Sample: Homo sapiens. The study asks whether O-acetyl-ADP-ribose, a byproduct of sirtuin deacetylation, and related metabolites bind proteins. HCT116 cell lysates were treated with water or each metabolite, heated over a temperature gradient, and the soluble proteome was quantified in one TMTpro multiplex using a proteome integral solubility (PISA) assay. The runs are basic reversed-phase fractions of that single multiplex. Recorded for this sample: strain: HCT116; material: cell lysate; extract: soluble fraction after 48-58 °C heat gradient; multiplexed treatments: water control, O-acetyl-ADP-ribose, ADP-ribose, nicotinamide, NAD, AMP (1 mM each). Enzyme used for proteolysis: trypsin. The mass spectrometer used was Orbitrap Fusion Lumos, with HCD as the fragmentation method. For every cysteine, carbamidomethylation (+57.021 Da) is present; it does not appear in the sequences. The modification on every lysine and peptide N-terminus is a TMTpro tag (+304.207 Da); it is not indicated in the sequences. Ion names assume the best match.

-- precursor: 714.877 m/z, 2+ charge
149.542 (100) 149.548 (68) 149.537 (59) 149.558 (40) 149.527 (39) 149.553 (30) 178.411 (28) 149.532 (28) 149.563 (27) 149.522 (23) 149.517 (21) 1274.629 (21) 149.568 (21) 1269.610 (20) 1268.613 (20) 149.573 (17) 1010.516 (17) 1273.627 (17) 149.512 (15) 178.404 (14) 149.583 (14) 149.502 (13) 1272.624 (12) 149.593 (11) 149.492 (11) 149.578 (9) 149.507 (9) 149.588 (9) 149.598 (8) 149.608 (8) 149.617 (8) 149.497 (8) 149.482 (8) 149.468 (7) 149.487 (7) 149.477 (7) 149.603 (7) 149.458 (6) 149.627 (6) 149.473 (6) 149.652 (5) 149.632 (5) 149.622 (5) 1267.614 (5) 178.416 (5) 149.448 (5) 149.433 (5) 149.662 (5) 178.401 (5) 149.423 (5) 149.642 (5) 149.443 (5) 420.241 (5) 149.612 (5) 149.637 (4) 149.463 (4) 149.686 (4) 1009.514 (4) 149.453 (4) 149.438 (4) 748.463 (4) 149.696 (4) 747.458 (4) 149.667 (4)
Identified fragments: b1 at 420.241 | y8 at 1009.514 | b4 at 747.458
Assignment: DLLTPCYSR 0.85; else something else 0.15
Modifications: only the fixed ones
Molecular formula: C56[13C]7H102N14[15N]2O19S
Monoisotopic mass: 1427.7403 Da
Matched intensity: 1%
Bond coverage: 2 of 8
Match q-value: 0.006
From protein: Beta-hexosaminidase subunit beta (HEXB, P07686)
Position in protein: 304-312
Taxon: Homo sapiens
Precursor neutral mass: 1427.739 Da